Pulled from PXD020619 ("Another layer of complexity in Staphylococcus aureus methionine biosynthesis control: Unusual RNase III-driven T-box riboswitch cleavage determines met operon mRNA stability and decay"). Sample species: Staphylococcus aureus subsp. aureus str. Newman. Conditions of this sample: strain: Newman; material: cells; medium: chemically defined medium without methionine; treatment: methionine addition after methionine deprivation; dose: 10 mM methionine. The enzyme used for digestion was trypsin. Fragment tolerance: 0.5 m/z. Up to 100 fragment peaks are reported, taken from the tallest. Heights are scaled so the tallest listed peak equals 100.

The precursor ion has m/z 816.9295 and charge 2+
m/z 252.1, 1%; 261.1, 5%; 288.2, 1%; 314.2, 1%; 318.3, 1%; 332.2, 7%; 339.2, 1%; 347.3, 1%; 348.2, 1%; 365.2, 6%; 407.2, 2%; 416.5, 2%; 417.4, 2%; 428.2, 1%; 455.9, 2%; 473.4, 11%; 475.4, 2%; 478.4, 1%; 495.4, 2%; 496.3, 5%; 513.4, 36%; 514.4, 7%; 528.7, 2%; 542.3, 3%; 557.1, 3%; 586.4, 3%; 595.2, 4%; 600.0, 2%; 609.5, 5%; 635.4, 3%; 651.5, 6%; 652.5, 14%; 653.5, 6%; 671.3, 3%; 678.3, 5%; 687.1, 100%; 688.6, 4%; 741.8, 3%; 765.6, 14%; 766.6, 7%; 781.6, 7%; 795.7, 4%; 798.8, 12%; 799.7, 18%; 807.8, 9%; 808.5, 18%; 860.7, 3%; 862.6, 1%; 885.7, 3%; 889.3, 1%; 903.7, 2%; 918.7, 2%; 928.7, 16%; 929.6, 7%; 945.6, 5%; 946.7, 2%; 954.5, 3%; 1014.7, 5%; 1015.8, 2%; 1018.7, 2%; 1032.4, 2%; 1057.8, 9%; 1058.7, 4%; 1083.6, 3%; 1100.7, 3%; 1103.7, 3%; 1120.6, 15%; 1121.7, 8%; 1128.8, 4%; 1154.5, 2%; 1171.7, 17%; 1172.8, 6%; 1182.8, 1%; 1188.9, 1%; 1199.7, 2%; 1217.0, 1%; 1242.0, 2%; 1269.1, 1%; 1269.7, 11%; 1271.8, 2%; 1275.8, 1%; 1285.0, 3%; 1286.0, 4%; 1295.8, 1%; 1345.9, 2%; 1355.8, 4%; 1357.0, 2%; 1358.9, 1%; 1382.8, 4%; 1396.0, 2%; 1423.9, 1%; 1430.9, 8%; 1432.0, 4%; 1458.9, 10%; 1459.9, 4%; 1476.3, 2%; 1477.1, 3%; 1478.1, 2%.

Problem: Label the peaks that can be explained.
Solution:
ion	m/z
y4	513.4
y7	945.6
y7++	473.4
y11++	687.1
b2	261.1
b3	332.2
b6	688.6
b9	1120.6
b12	1458.9
y4-H2O	495.4
y4-NH3	496.3
y5-NH3	652.5
y6-NH3	765.6
y7-NH3	928.7
y8-NH3	1057.8
y9-NH3	1171.7
y11-NH3	1355.8
b5-NH3	542.3
b6-NH3	671.3
b9-NH3	1103.7
a4	417.4
a12	1430.9
precursor-H2O++	807.8
y4 13C	514.4
y5-NH3 13C	653.5
y6-NH3 13C	766.6
y7-NH3 13C	929.6
y7 13C	946.7
y8-NH3 13C	1058.7
b9 13C	1121.7
y9-NH3 13C	1172.8
y11-NH3 13C	1357.0
b12 13C	1459.9

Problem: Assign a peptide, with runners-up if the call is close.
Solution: MEALNEYIRPQLR
Estimated confidence: confident, 99%

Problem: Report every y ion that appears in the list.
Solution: y4, y7 and y11.

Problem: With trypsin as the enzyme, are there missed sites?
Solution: There are none.